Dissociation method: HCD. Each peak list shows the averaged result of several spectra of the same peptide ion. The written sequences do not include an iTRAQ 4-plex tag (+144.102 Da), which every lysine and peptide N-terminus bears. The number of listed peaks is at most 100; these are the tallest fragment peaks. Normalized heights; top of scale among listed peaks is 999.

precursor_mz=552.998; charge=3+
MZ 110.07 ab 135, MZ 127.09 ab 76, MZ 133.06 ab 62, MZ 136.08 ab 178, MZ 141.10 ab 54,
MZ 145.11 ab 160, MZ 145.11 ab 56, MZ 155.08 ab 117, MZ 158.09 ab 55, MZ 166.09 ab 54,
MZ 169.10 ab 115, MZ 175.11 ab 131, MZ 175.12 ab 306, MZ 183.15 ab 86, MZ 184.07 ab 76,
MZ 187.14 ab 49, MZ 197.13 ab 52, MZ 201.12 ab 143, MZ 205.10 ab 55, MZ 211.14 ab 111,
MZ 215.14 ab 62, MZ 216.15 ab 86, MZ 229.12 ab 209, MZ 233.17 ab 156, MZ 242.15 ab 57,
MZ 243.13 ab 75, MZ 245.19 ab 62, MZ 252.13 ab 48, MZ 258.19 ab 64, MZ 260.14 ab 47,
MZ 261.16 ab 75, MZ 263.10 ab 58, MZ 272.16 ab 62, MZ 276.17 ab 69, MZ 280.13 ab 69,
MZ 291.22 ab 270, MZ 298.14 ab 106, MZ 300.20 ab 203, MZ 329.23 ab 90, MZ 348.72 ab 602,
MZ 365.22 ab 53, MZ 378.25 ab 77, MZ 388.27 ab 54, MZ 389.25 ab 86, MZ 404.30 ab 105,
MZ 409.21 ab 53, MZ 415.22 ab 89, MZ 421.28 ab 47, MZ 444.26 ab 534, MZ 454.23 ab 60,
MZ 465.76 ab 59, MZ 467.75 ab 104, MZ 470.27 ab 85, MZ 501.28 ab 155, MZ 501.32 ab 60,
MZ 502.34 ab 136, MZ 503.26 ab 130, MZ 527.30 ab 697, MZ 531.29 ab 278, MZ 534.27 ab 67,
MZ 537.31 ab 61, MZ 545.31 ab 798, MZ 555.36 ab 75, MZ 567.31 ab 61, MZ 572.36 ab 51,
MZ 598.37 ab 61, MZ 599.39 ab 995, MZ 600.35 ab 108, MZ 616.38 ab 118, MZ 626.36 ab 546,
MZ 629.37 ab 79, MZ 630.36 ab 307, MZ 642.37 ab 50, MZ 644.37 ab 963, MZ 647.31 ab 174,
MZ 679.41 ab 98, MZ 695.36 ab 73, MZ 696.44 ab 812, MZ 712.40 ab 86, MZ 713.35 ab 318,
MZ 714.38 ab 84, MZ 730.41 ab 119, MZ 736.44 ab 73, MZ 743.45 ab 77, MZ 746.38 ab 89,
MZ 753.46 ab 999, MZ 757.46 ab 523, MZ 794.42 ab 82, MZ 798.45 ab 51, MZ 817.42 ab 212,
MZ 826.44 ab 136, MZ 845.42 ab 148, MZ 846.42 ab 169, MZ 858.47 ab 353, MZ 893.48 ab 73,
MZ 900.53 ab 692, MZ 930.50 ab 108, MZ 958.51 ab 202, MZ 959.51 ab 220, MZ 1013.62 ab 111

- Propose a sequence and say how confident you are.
  1. ALDTVLFGPPLLTR [99%]

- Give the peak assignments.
  y7 at 753.46, y5 at 599.39, b5 at 644.37, y6 at 696.44, b4 at 545.31, b4-H2O at 527.30, y8 at 900.53, y6 2+ at 348.72, b5-H2O at 626.36, b3 at 444.26, b6 at 757.46, y1 at 175.12, int LD at 229.12, y5 2+ at 300.20, tag ion at 145.11, int LF-CO at 233.17, int TV at 201.12, y4 at 502.34, a5 at 616.38, int GP at 155.08, y9 at 1013.62, int PL at 211.14, y6-NH3 at 679.41, b2 at 329.23, b1 at 216.15, int PL-CO at 183.15, y3 at 389.25, int GP-CO at 127.09, int LF at 261.16, y7-NH3 at 736.44, y2 at 276.17, int LT at 215.14, int FG at 205.10, y1-NH3 at 158.09, int GPPL at 365.22, int LT-H2O at 197.13, int LT-CO at 187.14, int GPP at 252.13, int PPLL at 421.28

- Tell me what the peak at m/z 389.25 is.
  m/z 389.25 is assigned as y3, that is, the last 3 residues (LTR), charge 1+.

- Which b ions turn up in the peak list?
  b1, b2, b3, b4, b5 and b6.